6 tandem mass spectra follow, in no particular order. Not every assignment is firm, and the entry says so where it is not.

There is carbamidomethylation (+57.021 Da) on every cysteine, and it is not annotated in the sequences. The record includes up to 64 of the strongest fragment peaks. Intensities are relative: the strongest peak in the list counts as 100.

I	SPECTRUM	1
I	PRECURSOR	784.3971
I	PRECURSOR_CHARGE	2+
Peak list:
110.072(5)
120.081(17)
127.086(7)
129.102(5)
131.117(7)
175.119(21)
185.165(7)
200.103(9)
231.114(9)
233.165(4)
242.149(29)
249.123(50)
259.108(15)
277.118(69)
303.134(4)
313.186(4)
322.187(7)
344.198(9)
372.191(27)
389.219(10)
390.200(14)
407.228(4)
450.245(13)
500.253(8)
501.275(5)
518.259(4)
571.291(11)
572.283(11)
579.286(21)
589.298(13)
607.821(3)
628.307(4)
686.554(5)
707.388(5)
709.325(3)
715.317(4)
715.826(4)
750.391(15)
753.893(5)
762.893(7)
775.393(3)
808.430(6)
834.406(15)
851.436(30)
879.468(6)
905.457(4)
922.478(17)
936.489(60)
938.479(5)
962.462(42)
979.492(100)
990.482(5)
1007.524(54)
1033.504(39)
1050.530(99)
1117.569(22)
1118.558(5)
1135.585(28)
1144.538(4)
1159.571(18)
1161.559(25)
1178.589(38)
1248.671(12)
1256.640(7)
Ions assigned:
120.081,imm. F
175.119,y1
200.103,int(QA)
242.149,int(LQ)
249.123,a2
259.108,b2-H2O
277.118,b2
313.186,int(LQA)
322.187,y2
372.191,b3-H2O
389.219,int(FLQ)
390.200,b3
450.245,y3
500.253,b4-H2O
518.259,b4
571.291,b5-H2O
579.286,y4
589.298,b5
628.307,b6-H2O
750.391,y5
775.393,p-H2O^2
834.406,y6-NH3
851.436,y6
922.478,y7
962.462,y8-NH3
979.492,y8
1033.504,y9-NH3
1050.530,y9
1161.559,y10-NH3
1178.589,y10
Possible identities:
1. EFLQAGATK(carb)EQFR - fairly confident
Modifications: carbamylation on K9

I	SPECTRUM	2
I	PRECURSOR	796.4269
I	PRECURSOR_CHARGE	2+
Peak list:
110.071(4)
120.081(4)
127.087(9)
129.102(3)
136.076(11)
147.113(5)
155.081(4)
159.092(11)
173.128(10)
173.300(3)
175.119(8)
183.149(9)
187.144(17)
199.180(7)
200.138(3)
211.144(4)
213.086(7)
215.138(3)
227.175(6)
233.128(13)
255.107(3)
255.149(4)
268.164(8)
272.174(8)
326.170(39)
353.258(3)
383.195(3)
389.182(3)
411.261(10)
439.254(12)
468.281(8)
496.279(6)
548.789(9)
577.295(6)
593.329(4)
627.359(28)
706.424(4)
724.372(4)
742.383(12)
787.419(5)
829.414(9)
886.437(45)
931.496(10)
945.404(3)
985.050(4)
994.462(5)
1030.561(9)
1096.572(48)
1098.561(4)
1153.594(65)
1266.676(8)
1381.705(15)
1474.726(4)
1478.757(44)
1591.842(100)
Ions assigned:
127.087,int(GP-CO)
155.081,int(GP)
175.119,y1
183.149,a2
211.144,b2
213.086,int(PD)
268.164,int(LGP)
272.174,y2
326.170,b3
383.195,int(PDLG)
411.261,a4
439.254,b4
468.281,a5
496.279,b5
548.789,y11^2
577.295,y12^2
593.329,b6
627.359,y6
742.383,y7
787.419,p-H2O^2
829.414,y8
886.437,y9
1096.572,y11
1153.594,y12
1266.676,y13
1381.705,y14
1478.757,y15
1591.842,p
Possible identities:
1. LPDLGPIGSN(deam)GLANPR - confident
Modifications: deamidation on N10

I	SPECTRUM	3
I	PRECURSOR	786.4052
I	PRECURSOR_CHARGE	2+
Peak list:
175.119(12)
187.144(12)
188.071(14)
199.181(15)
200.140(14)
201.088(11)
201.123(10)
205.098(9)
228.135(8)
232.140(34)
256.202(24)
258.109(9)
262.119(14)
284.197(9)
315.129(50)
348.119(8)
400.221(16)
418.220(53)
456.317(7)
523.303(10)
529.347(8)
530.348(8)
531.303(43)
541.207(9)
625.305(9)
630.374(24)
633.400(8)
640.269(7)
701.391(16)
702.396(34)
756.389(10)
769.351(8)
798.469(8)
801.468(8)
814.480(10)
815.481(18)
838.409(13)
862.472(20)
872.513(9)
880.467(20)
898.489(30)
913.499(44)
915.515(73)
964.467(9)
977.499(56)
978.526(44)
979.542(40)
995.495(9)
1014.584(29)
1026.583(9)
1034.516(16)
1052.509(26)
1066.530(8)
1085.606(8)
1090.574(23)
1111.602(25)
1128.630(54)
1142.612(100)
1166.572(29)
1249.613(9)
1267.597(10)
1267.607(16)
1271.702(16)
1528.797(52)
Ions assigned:
175.119,y1
232.140,y2
258.109,b3
418.220,y3
531.303,y4
541.207,b5-NH3
630.374,y5
640.269,b6-NH3
801.468,y6
898.489,y7-NH3
915.515,y7
1014.584,y8
1111.602,y9-NH3
1128.630,y9
Possible identities:
1. GAEWNVNK(carb)VIWGR - fairly confident
Modifications: carbamylation on K8

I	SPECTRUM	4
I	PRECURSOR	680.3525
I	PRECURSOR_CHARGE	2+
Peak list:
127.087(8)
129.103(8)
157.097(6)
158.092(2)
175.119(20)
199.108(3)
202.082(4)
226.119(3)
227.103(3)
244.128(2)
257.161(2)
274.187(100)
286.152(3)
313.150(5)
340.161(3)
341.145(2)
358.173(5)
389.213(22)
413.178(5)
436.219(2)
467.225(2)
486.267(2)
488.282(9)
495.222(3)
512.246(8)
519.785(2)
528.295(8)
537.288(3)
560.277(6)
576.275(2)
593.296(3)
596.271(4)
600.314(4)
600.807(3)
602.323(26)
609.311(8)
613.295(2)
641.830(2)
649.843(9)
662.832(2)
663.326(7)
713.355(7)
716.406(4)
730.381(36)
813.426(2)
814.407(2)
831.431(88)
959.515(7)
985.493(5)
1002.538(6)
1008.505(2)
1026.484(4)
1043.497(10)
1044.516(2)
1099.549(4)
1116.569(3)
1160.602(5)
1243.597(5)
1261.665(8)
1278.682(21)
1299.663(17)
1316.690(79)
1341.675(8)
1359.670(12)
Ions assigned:
129.103,a2
157.097,b2
158.092,y1-NH3
175.119,y1
202.082,int(SN)
226.119,b3-H2O
244.128,b3
257.161,y2-NH3
274.187,y2
286.152,int(NK(carb))
340.161,b4-H2O
341.145,b4-NH3
358.173,b4
389.213,y3
488.282,y4
512.246,b5-NH3
593.296,b11^2
602.323,y5
613.295,b6-NH3
713.355,y6-NH3
730.381,y6
813.426,y7-H2O
814.407,y7-NH3
831.431,y7
985.493,y8-NH3
1002.538,y8
1099.549,y9-NH3
1116.569,y9
1243.597,y11-NH3
Possible identities:
1. VGSNK(carb)TQNVDVR - fairly confident
Modifications: carbamylation on K5

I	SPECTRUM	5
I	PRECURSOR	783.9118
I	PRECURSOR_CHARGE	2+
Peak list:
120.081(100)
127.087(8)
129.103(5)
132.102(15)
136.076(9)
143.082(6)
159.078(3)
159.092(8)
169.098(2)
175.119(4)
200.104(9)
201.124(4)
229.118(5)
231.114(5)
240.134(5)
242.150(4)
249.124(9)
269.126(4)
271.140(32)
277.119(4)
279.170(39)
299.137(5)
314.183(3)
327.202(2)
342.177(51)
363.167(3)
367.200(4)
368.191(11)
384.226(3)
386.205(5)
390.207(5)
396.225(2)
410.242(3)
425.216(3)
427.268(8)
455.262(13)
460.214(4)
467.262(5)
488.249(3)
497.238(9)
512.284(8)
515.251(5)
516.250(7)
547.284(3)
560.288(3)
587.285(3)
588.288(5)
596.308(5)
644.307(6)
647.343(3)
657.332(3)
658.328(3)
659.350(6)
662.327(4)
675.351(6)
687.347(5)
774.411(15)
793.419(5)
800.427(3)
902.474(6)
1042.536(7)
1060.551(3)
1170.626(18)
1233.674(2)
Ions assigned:
120.081,imm. F
132.102,y1
136.076,imm. Y
143.082,b2
159.078,int(GT)
200.104,int(AQ)
201.124,int(TV)
229.118,int(VE)
242.150,int(AIG)
249.124,int(EF-CO)
271.140,b3
277.119,int(EF)
279.170,y2
314.183,a4
342.177,b4
384.226,int(AQAI)
390.207,y3-H2O
427.268,a5
455.262,b5
512.284,b6
647.343,y6-H2O
657.332,b7-H2O
675.351,b7
774.411,b8
902.474,b10
1042.536,b12-H2O
1060.551,b12
Possible identities:
1. AAQAIGYVGAGTVEFL - confident
Modifications: none

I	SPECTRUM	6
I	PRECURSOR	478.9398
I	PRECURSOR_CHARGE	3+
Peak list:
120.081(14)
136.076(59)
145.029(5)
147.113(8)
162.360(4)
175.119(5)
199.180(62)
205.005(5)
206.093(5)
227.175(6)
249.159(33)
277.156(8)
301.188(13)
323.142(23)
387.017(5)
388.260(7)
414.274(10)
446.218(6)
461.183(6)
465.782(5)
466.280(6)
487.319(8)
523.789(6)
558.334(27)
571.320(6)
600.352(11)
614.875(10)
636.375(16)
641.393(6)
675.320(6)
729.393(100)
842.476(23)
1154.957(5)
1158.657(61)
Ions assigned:
136.076,imm. Y
175.119,y1
249.159,a2
277.156,b2
465.782,y7^2
466.280,y7^2+i
571.320,y9-NH3^2
636.375,y10^2
1158.657,y9
Possible identities:
1. YLLDLSRDLK(carb)R - doubtful

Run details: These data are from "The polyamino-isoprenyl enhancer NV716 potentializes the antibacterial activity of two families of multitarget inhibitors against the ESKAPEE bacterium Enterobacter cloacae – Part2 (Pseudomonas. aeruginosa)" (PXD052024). Source organism: Pseudomonas aeruginosa BWHPSA046. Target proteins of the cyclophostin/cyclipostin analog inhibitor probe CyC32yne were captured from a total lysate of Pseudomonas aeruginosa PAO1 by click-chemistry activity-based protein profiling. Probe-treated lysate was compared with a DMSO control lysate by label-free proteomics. The peptides come from proteins digested with trypsin. The measurements were made on Q Exactive Plus. Fragment m/z values are singly charged equivalents where a charge could be assigned, and as recorded otherwise.